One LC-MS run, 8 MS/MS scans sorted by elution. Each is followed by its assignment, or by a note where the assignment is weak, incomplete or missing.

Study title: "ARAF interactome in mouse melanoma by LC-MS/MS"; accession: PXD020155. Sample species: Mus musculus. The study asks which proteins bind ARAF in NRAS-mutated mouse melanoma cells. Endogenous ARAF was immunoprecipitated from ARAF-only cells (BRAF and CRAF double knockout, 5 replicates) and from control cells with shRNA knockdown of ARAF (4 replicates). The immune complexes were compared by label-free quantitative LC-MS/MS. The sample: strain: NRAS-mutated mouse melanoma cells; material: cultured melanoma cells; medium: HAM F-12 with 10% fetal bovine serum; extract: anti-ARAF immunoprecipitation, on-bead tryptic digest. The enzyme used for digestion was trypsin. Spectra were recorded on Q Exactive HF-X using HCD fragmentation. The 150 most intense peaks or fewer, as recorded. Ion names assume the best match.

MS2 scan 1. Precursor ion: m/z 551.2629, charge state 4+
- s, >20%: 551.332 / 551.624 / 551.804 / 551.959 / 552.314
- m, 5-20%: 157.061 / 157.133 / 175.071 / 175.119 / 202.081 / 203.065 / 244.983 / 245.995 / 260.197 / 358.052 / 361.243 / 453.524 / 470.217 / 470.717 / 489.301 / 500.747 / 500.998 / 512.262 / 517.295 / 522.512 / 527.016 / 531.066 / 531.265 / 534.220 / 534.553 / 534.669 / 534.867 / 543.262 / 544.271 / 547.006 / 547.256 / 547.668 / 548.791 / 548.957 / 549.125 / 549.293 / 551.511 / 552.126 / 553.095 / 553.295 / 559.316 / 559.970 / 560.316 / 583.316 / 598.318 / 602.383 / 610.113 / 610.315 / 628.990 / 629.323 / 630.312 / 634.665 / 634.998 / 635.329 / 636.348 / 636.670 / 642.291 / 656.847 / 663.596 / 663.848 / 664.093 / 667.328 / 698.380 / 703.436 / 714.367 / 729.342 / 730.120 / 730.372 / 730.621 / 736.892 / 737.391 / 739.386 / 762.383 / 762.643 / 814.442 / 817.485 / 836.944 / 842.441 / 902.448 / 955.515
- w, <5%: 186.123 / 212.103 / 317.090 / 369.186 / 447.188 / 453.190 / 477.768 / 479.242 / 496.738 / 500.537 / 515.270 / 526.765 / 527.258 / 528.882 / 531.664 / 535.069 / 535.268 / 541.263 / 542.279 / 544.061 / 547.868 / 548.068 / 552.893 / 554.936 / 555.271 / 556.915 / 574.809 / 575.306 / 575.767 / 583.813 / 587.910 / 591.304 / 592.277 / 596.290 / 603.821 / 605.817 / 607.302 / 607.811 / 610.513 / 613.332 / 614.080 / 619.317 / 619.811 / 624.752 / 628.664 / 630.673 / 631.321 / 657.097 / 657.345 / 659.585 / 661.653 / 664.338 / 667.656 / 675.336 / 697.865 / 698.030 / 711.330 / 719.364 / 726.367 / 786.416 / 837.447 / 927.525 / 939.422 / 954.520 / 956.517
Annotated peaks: 817.49 y7+ | 470.22 b9-H3PO4++ | 260.20 y2+ | 703.44 y6+ | 203.07 b2+ | 470.72 b9-H3PO4++ 13C | 602.38 y5+ | 175.07 a2+ | 667.33 y17+++ | 534.22 b14+++ | 583.32 y10++ | 527.02 prec-H3PO4++++ 13C | 547.01 prec-NH3++++ | 489.30 y4+ | 361.24 y3+ | 547.26 prec-NH3++++ 13C | 534.55 b14+++ 13C | 501.00 y17++++ 13C | 500.75 y17++++ | 477.77 y8++ | 500.54 b13+++ | 575.77 b11-H3PO4++ | 939.42 b9-H3PO4+ | 574.81 y10-NH3++ | 954.52 y8+ | 583.81 y10++ 13C | 526.77 prec-H3PO4++++ | 624.75 b11++ | 575.31 y10-NH3++ 13C
Best candidate: SDSHSRSLS[Phospho]PNHNTLQTLK (confidence 0.35); else SDSHS[Phospho]RSLSPNHNTLQTLK (confidence 0.20); else SDSHSRS[Phospho]LSPNHNTLQTLK (confidence 0.20); else S[Phospho]DSHSRSLSPNHNTLQTLK (confidence 0.10); else another sequence or form (confidence 0.15)
Species: Mus musculus
Neutral mass: 2201.022 Da

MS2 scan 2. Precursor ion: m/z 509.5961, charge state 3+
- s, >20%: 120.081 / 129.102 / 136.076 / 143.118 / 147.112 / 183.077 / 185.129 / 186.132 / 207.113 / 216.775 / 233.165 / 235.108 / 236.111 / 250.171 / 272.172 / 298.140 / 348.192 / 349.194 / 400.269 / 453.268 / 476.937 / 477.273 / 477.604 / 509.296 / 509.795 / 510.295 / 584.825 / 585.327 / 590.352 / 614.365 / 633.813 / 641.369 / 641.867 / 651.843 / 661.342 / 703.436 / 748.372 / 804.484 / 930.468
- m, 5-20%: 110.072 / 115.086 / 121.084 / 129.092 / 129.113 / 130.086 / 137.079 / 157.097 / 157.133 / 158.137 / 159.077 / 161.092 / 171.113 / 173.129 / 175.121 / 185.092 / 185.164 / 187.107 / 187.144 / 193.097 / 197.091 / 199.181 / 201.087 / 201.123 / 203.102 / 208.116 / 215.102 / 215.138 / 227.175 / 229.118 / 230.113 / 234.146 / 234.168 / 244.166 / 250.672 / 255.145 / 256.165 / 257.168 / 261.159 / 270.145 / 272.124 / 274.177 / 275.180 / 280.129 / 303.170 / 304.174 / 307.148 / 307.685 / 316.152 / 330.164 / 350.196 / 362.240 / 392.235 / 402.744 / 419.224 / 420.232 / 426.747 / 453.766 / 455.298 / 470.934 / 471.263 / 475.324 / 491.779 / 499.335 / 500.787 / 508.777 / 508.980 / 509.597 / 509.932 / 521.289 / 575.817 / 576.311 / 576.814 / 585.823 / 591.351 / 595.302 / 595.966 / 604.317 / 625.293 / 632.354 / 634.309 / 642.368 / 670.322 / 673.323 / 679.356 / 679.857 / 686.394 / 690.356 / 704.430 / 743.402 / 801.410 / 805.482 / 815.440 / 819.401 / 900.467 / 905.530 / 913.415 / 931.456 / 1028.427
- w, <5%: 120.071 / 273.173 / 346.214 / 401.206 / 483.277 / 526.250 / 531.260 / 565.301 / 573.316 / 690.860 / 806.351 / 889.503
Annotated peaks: 120.08 Imm-F | 476.94 prec-H3PO4+++ | 584.83 y10-H3PO4++ | 272.17 y2+ | 233.17 a2+ | 477.27 prec-H3PO4+++ 13C | 641.37 y11-H3PO4++ | 585.33 y10-H3PO4++ 13C | 348.19 b3+ | 930.47 b8-H3PO4+ | 250.17 y4++ | 400.27 y3+ | 633.81 y10++ | 477.60 prec-H3PO4+++ 13C2 | 641.87 y11-H3PO4++ 13C | 614.37 y5+ | 420.23 y7-NH3++ | 499.34 y4+ | 634.31 y10++ 13C | 175.12 y1+ | 509.60 prec+++ | 690.36 y11++ | 509.93 prec+++ 13C | 261.16 b2+ | 585.82 y10-H3PO4++ 13C2 | 642.37 y11-H3PO4++ 13C2 | 250.67 y4++ 13C | 686.39 b6-H3PO4+ | 255.15 y2-NH3+ | 307.69 y5++ | 815.44 b7-H3PO4+ | 234.17 a2+ 13C | 913.42 b7+ | 121.08 Imm-F 13C | 129.11 Imm-R | 743.40 y6+ | 690.86 y11++ 13C | 573.32 b5-H3PO4+ | 273.17 y2+ 13C
Best candidate: FLSRS[Phospho]LEDVKPR (confidence 0.55); else FLS[Phospho]RSLEDVKPR (confidence 0.40)
Species: Mus musculus
Neutral mass: 1525.766 Da

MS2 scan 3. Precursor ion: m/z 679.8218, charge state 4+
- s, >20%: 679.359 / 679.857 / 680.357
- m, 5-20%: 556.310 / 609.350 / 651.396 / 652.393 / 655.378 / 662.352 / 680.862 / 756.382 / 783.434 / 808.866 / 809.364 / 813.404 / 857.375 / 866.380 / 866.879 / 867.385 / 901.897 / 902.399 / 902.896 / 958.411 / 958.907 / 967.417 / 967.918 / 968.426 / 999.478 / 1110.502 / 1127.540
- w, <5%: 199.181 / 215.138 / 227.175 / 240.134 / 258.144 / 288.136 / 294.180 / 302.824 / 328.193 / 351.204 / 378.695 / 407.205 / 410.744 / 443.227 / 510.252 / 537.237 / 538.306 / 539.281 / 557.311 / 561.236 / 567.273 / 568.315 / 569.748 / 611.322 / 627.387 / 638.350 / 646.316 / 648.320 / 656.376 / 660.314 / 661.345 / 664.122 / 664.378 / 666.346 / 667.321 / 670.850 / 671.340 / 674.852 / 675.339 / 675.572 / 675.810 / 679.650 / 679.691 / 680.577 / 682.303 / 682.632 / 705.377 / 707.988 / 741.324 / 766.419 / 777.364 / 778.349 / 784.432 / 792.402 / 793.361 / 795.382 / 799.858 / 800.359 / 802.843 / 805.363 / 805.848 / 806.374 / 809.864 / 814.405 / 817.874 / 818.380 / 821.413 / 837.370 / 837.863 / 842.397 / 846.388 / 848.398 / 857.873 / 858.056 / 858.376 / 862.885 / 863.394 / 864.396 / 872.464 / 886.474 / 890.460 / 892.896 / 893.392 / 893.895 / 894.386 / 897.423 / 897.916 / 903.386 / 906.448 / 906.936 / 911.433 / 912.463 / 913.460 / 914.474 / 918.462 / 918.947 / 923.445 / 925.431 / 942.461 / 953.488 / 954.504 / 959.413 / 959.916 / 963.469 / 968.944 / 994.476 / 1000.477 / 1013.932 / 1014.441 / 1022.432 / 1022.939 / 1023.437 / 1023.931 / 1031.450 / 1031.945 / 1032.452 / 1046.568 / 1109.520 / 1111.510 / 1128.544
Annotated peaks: 901.90 y17++ | 556.31 b5+ | 866.38 y16++ | 655.38 b6+ | 902.40 y17++ 13C | 967.92 y18++ 13C | 783.43 b7+ | 967.42 y18++ | 866.88 y16++ 13C | 968.43 y18++ 13C2 | 958.41 y18-H2O++ | 958.91 y18-H2O++ 13C | 867.39 y16++ 13C2 | 902.90 y17++ 13C2 | 857.38 b24+++ | 893.39 y17-NH3++ | 805.36 b15++ | 1031.45 y19++ | 914.47 b8+ | 557.31 b5+ 13C | 561.24 b10-NH3++ | 792.40 y7+ | 1022.94 y19-NH3++ | 959.41 y18-H2O++ 13C2 | 994.48 y9+ | 443.23 b4+ | 538.31 b5-H2O+ | 240.13 b2-H2O+ | 1031.95 y19++ 13C | 1023.93 y19-NH3++ 13C2 | 892.90 y17-H2O++ | 539.28 b5-NH3+ | 863.39 y24+++ | 897.42 b17++ | 656.38 b6+ 13C | 923.45 y8+ | 258.14 b2+ | 675.57 prec-NH3++++ | 1023.44 y19-NH3++ 13C | 784.43 b7+ 13C | 705.38 y6+ | 766.42 b7-NH3+ | 328.19 b6++ | 568.32 y5+ | 959.92 y18-H2O++ 13C3 | 569.75 b10++ | 1032.45 y19++ 13C2 | 638.35 b6-NH3+ | 893.90 y17-NH3++ 13C | 1022.43 y19-H2O++ | 886.47 a8+ | 897.92 b17++ 13C | 741.32 b14++
Best candidate: KENALVQMADGSQAQLAMSHLNGHK plus a calcium ion in place of two protons (+37.947 Da), site not determined (confidence 0.90)
Species: Mus musculus
Neutral mass: 2715.258 Da

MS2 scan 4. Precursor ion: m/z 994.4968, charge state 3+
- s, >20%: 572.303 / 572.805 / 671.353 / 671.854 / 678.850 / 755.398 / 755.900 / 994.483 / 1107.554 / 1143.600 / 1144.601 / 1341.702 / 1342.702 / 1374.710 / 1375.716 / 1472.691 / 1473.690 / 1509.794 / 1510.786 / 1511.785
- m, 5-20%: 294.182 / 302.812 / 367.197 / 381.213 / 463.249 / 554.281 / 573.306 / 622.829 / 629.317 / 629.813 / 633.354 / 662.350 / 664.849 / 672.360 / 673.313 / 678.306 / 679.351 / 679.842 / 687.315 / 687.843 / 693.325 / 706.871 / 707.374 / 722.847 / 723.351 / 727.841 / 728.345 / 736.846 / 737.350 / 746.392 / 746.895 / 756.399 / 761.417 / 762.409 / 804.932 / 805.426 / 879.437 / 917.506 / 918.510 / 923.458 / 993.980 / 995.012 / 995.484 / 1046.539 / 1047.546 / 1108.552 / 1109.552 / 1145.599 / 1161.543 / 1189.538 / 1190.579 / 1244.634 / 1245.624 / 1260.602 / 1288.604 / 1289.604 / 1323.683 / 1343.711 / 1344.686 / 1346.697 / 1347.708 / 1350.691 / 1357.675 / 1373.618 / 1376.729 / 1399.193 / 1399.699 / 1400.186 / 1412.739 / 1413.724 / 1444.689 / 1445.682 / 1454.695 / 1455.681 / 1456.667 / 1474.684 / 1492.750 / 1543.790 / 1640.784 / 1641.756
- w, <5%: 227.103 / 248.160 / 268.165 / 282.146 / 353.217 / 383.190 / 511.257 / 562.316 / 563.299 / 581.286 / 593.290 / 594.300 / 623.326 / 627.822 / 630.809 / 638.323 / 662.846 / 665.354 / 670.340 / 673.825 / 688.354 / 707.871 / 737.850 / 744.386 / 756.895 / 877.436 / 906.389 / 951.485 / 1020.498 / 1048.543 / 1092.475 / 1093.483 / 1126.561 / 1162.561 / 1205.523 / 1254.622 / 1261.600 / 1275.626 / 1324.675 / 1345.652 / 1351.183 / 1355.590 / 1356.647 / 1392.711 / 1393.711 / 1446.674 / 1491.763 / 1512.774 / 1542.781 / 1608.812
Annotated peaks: 1509.79 y15+ | 1472.69 b14+ | 1143.60 y11+ | 755.40 y15++ | 572.30 y11++ | 1510.79 y15+ 13C | 1341.70 y13+ | 671.35 y13++ | 755.90 y15++ 13C | 1473.69 b14+ 13C | 1374.71 b14-H3PO4+ | 1144.60 y11+ 13C | 1107.55 b11-H3PO4+ | 1342.70 y13+ 13C | 572.81 y11++ 13C | 671.85 y13++ 13C | 1375.72 b14-H3PO4+ 13C | 1511.79 y15+ 13C2 | 1474.68 b14+ 13C2 | 1108.55 b11-H3PO4+ 13C | 727.84 b14-H2O++ | 756.40 y15++ 13C2 | 917.51 y9+ | 367.20 internal-PAPT | 1444.69 a14+ | 678.31 b13-H2O++ | 728.35 b14-H2O++ 13C | 1412.74 y14+ | 761.42 y7+ | 1145.60 y11+ 13C2 | 1640.78 b16+ | 1343.71 y13+ 13C2 | 672.36 y13++ 13C2 | 1373.62 b13+ | 804.93 y16++ | 573.31 y11++ 13C2 | 662.35 y13-H2O++ | 746.39 y15-H2O++ | 746.90 y15-H2O++ 13C | 1445.68 a14+ 13C | 633.35 y6+ | 1244.63 y12+ | 706.87 y14++ | 622.83 y12++ | 707.37 y14++ 13C | 1376.73 b14-H3PO4+ 13C2 | 1454.70 b14-H2O+ | 687.32 b13++ | 1399.70 y27++ 13C | 1047.55 y10+ 13C | 463.25 y4+ | 918.51 y9+ 13C | 1492.75 y15-NH3+ | 736.85 b14++ | 381.21 b4+ | 737.35 b14++ 13C | 1046.54 y10+ | 1399.19 y27++ | 1543.79 b16-H3PO4+ 13C | 554.28 b11-H3PO4++ | 1323.68 y13-H2O+ | 1109.55 b11-H3PO4+ 13C2 | 294.18 internal-PPV | 282.15 b3+ | 1126.56 y11-NH3+ | 1446.67 a14+ 13C2 | 1275.63 b13-H3PO4+ | 1491.76 y15-H2O+ | 951.49 b9+ | 662.85 y13-H2O++ 13C | 268.17 internal-PAV | 1324.68 y13-H2O+ 13C | 638.32 b13-H3PO4++ | 593.29 internal-PAPTPE | 562.32 y5+ | 744.39 y7-NH3+ | 1048.54 y10+ 13C2 | 1542.78 b16-H3PO4+ | 227.10 internal-PE | 1205.52 b11+ | 707.87 y14++ 13C2 | 383.19 internal-PEGV | 353.22 a4+ | 1355.59 b13-H2O+ | 756.90 y15++ 13C3 | 623.33 y12++ 13C | 563.30 y11-H2O++ | 248.16 y2+ | 737.85 b14++ 13C2
Best candidate: SPPVSVNRNS[Phospho]SPAVPAPTPEGVQAVNTTK (confidence 0.40); else SPPVS[Phospho]VNRNSSPAVPAPTPEGVQAVNTTK (confidence 0.30); else SPPVSVNRNSS[Phospho]PAVPAPTPEGVQAVNTTK (confidence 0.15)
Species: Mus musculus
Neutral mass: 2980.469 Da

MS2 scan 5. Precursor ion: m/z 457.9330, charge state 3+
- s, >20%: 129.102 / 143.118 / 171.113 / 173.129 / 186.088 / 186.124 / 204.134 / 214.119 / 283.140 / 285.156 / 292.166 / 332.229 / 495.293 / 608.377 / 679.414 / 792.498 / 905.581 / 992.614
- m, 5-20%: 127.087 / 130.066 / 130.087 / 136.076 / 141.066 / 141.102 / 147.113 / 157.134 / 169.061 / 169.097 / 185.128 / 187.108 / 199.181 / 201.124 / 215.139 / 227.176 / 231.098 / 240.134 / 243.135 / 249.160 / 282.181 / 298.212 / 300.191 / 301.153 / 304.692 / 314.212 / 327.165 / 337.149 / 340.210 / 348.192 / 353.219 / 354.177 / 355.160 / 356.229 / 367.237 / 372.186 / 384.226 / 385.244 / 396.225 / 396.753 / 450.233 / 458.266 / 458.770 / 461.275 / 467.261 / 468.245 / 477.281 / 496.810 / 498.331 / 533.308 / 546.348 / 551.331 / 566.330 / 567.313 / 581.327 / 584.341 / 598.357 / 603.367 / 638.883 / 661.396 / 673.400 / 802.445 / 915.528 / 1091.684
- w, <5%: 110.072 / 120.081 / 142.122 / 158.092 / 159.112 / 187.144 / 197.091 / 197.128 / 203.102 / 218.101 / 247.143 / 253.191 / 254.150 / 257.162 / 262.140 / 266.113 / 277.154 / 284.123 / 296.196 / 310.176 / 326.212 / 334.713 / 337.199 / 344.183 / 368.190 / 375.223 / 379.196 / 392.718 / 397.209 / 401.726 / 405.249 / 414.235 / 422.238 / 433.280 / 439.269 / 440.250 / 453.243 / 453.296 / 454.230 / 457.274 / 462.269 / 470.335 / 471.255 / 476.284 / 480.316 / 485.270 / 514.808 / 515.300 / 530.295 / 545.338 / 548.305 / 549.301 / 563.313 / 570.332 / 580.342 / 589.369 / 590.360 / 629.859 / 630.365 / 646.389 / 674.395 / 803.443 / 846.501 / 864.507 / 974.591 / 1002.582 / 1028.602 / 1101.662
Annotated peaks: 129.10 y1-H2O+ | 673.40 y5+ | 215.14 b2+ | 802.45 y6+ | 147.11 y1+ | 915.53 y7+ | 130.09 y1-NH3+ | 629.86 y10++ | 187.14 a2+ | 630.37 y10++ 13C | 803.44 y6+ 13C | 545.34 y4+ | 344.18 b3+ | 570.33 y9-H2O++ | 401.73 y6++ | 197.13 b2-H2O+ | 514.81 y8++ | 392.72 y6-H2O++ | 1028.60 y8+
Best candidate: LTELLEQERLK (confidence 0.85); else another sequence or form (confidence 0.15)
Modified residues: none
Calculated monoisotopic mass: 1370.7769 Da
Error: +0.2 ppm
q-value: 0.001
Species: Mus musculus
Neutral mass: 1370.777 Da
Peptide ends: one end was not made by the enzyme

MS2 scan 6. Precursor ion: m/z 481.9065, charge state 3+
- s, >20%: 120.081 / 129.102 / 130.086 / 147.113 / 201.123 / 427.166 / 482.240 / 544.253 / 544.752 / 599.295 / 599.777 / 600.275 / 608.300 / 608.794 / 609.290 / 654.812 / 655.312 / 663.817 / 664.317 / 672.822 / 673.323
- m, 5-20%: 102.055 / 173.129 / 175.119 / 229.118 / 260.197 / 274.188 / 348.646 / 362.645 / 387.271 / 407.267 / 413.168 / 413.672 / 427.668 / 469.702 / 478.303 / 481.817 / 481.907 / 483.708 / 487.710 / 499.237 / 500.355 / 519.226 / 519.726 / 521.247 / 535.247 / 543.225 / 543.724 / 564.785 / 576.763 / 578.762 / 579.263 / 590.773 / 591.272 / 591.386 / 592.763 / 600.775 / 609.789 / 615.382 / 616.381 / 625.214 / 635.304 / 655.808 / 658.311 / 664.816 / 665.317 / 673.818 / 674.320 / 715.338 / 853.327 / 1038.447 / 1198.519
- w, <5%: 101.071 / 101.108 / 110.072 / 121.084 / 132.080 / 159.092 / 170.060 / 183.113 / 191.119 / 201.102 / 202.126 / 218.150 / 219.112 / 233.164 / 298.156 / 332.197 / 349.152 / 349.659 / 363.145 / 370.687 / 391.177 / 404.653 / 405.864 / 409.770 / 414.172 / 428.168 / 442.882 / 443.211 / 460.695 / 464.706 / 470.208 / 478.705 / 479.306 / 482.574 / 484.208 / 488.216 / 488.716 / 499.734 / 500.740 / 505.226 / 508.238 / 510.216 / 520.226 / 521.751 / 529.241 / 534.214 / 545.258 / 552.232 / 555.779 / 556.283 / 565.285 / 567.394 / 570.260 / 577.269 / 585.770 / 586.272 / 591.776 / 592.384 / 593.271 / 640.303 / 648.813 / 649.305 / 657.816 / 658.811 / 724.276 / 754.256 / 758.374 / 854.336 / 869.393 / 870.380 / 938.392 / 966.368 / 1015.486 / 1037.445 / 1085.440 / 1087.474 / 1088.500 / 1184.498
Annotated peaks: 608.30 y10++ | 663.82 y11-H2O++ | 672.82 y11++ | 664.32 y11-H2O++ 13C | 201.12 a2+ | 673.32 y11++ 13C | 129.10 y1-H2O+ | 599.30 y10-H2O++ | 147.11 y1+ | 120.08 Imm-F | 130.09 y1-NH3+ | 664.82 y11-H2O++ 13C2 | 229.12 b2+ | 478.30 y4+ | 260.20 y2+ | 481.91 prec+++ | 665.32 y11-H2O++ 13C3 | 591.39 y5+ | 102.06 Imm-E | 853.33 b7+ | 407.27 y3+ | 564.79 y9++ | 499.24 y8-H2O++ | 1038.45 b9+ 13C | 219.11 internal-AF | 1037.45 b9+ | 565.29 y9++ 13C | 202.13 a2+ 13C | 332.20 internal-IAF | 191.12 internal-AF-CO | 724.28 b6+ | 592.38 y5+ 13C | 1015.49 y8+ | 854.34 b7+ 13C | 101.07 Imm-Q | 479.31 y4+ 13C | 555.78 y9-H2O++ | 121.08 Imm-F 13C | 556.28 y9-H2O++ 13C | 508.24 y8++ | 101.11 Imm-K
Best candidate: VESLQEEIAFLK with a calcium ion in place of two protons (+37.947 Da) (unlocalised) (confidence 0.90)
Species: Mus musculus
Neutral mass: 1442.698 Da

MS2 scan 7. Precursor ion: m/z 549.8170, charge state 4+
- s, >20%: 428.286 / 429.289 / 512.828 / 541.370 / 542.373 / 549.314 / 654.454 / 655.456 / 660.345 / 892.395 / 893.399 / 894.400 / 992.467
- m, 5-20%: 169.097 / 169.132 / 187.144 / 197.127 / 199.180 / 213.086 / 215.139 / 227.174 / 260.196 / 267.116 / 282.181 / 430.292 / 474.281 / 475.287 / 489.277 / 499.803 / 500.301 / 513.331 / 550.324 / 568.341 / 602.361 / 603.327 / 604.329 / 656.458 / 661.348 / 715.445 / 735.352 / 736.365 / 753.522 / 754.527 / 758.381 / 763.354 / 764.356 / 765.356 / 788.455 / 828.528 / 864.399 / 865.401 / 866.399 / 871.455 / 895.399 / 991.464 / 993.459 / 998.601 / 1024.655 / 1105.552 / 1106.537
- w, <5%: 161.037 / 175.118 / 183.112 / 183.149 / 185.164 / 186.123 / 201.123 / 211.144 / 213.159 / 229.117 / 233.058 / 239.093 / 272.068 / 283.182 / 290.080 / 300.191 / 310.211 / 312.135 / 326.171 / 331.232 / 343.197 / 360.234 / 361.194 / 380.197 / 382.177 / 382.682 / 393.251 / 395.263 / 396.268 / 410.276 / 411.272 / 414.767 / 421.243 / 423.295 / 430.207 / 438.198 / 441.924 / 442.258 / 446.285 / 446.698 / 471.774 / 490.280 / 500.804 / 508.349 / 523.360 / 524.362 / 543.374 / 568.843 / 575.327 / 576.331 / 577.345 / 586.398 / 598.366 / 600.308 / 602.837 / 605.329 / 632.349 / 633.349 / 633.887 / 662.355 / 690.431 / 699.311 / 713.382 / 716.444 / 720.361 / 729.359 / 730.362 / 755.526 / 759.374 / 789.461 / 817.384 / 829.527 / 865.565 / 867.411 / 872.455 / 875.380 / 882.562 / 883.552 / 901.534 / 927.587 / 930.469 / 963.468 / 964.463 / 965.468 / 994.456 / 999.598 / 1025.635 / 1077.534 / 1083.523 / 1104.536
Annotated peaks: 499.80 y9++ | 758.38 b7+ | 998.60 y9+ | 871.46 b8+ | 788.46 y7+ | 500.30 y9++ 13C | 901.53 y8+ | 175.12 y1+ | 999.60 y9+ 13C | 883.55 y8-H2O+ | 586.40 y5+ | 500.80 y9++ 13C2 | 441.92 y12+++ | 442.26 y12+++ 13C | 360.23 y3+ | 872.46 b8+ 13C | 789.46 y7+ 13C | 1083.52 b10+
Best candidate: GTSQRLDLPDLPLSDLLKGR isolated at M+2 (confidence 0.45); else another sequence or form (confidence 0.55)
Neutral mass: 2195.239 Da (M+2 peak)

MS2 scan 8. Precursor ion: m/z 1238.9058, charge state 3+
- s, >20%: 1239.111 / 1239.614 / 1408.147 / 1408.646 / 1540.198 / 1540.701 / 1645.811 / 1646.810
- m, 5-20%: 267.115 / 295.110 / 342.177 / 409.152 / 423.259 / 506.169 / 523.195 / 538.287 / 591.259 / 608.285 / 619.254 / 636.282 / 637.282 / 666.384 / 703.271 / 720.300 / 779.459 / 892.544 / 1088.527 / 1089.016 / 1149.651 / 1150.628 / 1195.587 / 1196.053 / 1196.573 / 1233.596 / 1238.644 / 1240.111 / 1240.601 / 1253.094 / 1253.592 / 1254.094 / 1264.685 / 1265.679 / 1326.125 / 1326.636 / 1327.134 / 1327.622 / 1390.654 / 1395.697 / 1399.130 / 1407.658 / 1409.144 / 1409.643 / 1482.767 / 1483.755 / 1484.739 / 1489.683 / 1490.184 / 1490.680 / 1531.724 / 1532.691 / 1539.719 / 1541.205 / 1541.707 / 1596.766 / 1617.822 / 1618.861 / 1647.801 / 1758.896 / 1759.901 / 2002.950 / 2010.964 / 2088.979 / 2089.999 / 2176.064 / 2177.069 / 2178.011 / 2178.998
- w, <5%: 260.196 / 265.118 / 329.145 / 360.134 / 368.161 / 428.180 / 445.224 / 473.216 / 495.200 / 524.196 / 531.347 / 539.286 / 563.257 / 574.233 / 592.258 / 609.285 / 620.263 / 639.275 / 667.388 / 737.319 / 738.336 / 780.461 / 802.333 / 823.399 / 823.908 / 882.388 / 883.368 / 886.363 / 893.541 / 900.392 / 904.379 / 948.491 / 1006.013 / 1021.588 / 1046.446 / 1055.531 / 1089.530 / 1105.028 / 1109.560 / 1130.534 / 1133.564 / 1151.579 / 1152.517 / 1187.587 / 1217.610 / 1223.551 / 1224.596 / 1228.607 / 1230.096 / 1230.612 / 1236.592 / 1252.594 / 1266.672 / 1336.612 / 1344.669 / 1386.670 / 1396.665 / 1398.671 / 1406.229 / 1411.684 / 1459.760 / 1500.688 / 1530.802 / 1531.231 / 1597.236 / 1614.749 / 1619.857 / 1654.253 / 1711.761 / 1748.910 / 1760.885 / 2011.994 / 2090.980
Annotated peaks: 1540.20 y25++ | 1540.70 y25++ 13C | 1646.81 y13+ 13C | 1645.81 y13+ | 1408.65 y23++ 13C | 1408.15 y23++ | 1326.64 y22++ | 1482.77 y12+ | 2177.07 y18+ | 1541.21 y25++ 13C2 | 636.28 b5+ | 267.12 a2+ | 523.20 b4+ | 1327.13 y22++ 13C | 1489.68 y24++ | 1647.80 y13+ 13C2 | 1149.65 y9+ | 1195.59 y20++ | 1490.18 y24++ 13C | 666.38 y5+ | 1490.68 y24++ 13C2 | 1409.14 y23++ 13C2 | 1759.90 y14+ 13C | 1264.69 y10+ | 1253.09 y21++ | 538.29 y4+ | 608.29 a5+ | 342.18 internal-NNI | 1758.90 y14+ | 1541.71 y25++ 13C3 | 1089.02 y18++ | 2090.00 y17+ | 423.26 y3+ | 1531.72 y25-H2O++ 13C | 1399.13 y23-H2O++ | 1409.64 y23++ 13C3 | 506.17 b4-NH3+ | 295.11 b2+ | 1253.59 y21++ 13C | 720.30 b6-NH3+ | 409.15 b3+ | 779.46 y6+ | 1395.70 y11+ | 1265.68 y10+ 13C | 619.25 b5-NH3+ | 892.54 y7+ | 637.28 b5+ 13C | 1254.09 y21++ 13C2 | 2002.95 y16+ | 1596.77 y26++ | 360.13 internal-MNN | 495.20 a4+ | 609.29 a5+ 13C | 524.20 b4+ 13C | 667.39 y5+ 13C | 539.29 y4+ 13C | 900.39 b7+ | 428.18 internal-TYY | 823.40 y13++ | 883.37 b7-NH3+ | 329.15 internal-DNV | 1531.23 y25-H2O++ | 1021.59 y8+ | 823.91 y13++ 13C | 265.12 internal-TY | 893.54 y7+ 13C | 780.46 y6+ 13C | 882.39 b7-H2O+ | 1046.45 b8-NH3+ | 1266.67 y10+ 13C2 | 260.20 y2+ | 473.22 internal-MNNI | 737.32 b6+
Best candidate: YMNNITYYFDNVSSN[Deamidated]EIYSMDQELLKDYIK (confidence 0.40); else YMNNITYYFDN[Deamidated]VSSNEIYSMDQELLKDYIK (confidence 0.25); else YMNNITYYFDNVSSNEIYSMDQELLKDYIK isolated at M+1 (confidence 0.25)
Species: Mus musculus
Neutral mass: 3713.696 Da